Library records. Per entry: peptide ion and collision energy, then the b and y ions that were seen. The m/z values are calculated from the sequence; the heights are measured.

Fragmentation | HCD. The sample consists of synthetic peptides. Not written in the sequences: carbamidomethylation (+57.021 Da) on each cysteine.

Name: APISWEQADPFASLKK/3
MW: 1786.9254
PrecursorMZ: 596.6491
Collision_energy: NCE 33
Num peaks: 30
147.113 15 y1
169.097 31 b2
275.208 13 y2
282.181 11 b3
347.218 1 y6(2+)
369.213 11 b4
388.292 6 y3
395.745 100 y7(2+)
453.258 7 y8(2+)
475.324 19 y4
488.777 1 y9(2+)
546.361 43 y5
552.806 2 y10(2+)
555.293 11 b5
617.327 4 y11(2+)
684.335 25 b6
693.429 28 y6
710.367 6 y12(2+)
753.883 17 y13(2+)
790.482 100 y7
810.425 6 y14(2+)
812.394 17 b7
858.951 3 y15(2+)
883.431 5 b8
905.509 19 y8
976.546 14 y9
998.458 18 b9
1104.605 6 y10
1233.647 6 y11
1506.759 1 y13

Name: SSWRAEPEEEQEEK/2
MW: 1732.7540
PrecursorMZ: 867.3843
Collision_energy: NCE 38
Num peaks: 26
147.113 35 y1
175.071 3 b2
276.155 28 y2
361.151 1 b3
405.198 10 y3
407.696 3 b7(2+)
472.217 5 b8(2+)
517.252 22 b4
533.257 8 y4
536.738 11 b9(2+)
588.289 11 b5
601.260 6 b10(2+)
662.299 8 y5
687.313 2 y11(2+)
717.331 100 b6
791.342 7 y6
814.384 4 b7
943.427 45 b8
1017.437 18 y8
1072.469 50 b9
1201.512 49 b10
1217.517 4 y10
1329.571 15 b11
1458.613 12 b12
1559.697 8 y12
1587.656 5 b13

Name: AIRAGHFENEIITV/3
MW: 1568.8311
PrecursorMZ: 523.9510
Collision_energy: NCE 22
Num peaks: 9
118.086 18 y1
219.134 61 y2
332.218 2 y3
498.754 2 b9(2+)
563.275 45 b10(2+)
619.817 100 b11(2+)
676.359 72 b12(2+)
726.883 23 b13(2+)
1238.628 1 b11

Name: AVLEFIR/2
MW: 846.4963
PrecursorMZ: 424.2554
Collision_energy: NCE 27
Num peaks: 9
171.113 25 b2
175.119 5 y1
284.197 3 b3
288.203 2 y2
339.203 6 y5(2+)
435.271 27 y3
564.314 39 y4
677.398 100 y5
776.466 2 y6

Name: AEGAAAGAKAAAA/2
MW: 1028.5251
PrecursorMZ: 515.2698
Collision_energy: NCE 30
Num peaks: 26
161.092 47 y2
201.087 15 b2
232.129 4 y3
258.108 27 b3
303.166 2 y4
315.682 4 y8(2+)
329.146 36 b4
351.201 2 y9(2+)
364.190 5 b9(2+)
399.709 15 b10(2+)
400.183 38 b5
431.261 21 y5
435.227 13 b11(2+)
470.746 5 b12(2+)
471.220 14 b6
479.751 4 y12(2+)
502.298 16 y6
528.241 6 b7
559.320 100 y7
630.357 99 y8
701.394 26 y9
727.373 12 b9
798.410 23 b10
869.448 41 b11
940.485 6 b12
958.495 2 y12

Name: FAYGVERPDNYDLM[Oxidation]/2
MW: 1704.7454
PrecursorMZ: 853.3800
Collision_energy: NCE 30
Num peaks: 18
166.053 100 y1
219.113 29 b2
279.137 46 y2
382.176 5 b3
394.164 5 y3
439.198 8 b4
714.315 7 b12(2+)
823.410 22 b7
883.350 7 y7
1035.489 10 b9
1039.451 11 y8
1149.532 10 b10
1168.494 19 y9
1312.596 11 b11
1324.584 18 y11
1427.623 64 b12
1487.647 7 y12
1540.707 19 b13

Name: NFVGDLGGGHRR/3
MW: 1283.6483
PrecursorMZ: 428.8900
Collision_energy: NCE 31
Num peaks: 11
175.119 18 y1
262.119 10 b2
320.175 9 y6(2+)
361.187 6 b3
376.717 91 y7(2+)
434.231 7 y8(2+)
462.742 100 y9(2+)
512.276 84 y10(2+)
585.810 11 y11(2+)
639.343 4 y6
867.454 1 y8

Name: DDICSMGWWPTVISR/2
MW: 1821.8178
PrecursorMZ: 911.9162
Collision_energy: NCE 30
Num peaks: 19
175.119 6 y1
231.061 6 b2
262.151 19 y2
344.145 21 b3
375.235 25 y3
474.303 4 y4
504.176 5 b4
575.351 3 y5
591.208 6 b5
672.404 100 y6
779.270 6 b7
858.483 72 y7
965.349 6 b8
1044.562 28 y8
1101.584 69 y9
1151.428 3 b9
1232.625 17 y10
1319.656 23 y11
1479.687 9 y12